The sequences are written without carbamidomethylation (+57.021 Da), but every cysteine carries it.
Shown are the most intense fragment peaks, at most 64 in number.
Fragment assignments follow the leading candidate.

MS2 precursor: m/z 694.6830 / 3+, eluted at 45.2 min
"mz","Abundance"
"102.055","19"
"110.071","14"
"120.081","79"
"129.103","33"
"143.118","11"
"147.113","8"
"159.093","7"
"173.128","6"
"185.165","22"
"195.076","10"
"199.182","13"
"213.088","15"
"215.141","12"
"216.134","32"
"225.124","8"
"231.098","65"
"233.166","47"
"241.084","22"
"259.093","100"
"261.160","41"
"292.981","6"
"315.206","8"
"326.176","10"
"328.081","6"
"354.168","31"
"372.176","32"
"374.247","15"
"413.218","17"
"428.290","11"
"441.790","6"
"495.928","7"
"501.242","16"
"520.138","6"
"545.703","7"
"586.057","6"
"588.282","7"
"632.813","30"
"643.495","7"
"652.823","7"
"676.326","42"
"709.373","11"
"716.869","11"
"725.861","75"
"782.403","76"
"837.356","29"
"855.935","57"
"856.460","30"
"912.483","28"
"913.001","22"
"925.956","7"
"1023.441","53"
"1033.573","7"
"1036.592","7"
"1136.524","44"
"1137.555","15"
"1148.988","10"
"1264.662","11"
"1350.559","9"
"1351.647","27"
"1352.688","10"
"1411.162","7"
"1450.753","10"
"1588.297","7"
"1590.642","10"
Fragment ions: 147.11 = y1; 413.22 = y3; 837.36 = y6; 1023.44 = y7; 1136.52 = y8; 632.81 = y9(2+); 1351.65 = y10; 676.33 = y10(2+); 725.86 = y11(2+); 782.40 = y12(2+); 855.94 = y13(2+); 912.48 = y14(2+); 259.09 = b2; 372.18 = b3; 129.10 = y1-18; 241.08 = b2-18; 354.17 = b3-18; 501.24 = b4-18; 102.06 = a1; 231.10 = a2; 216.13 = internal SK; 233.17 = internal LF-28; 261.16 = internal LF; 374.25 = internal LFI; 428.29 = internal IVSK; 110.07 = imm(H); 120.08 = imm(F); 159.09 = imm(W)
Proposed sequence: EELFIVSKLWCTYHEK [99%]
Mods: only the fixed ones
Chemical formula: C97H144N22O27S
Calculated monoisotopic mass: 2081.0292 Da
Precursor mass error: -1.0 ppm
Bonds covered: 11 of 15
Protein: Aldo-keto reductase family 1 member B1 (AKR1B1, P15121)
Precursor neutral mass: 2081.027 Da
Order not shown by the fragments: C11-Y13, H14-E15

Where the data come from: The sample material stems from Homo sapiens. Proteins were subjected to digestion with trypsin. Ions fragmented via HCD.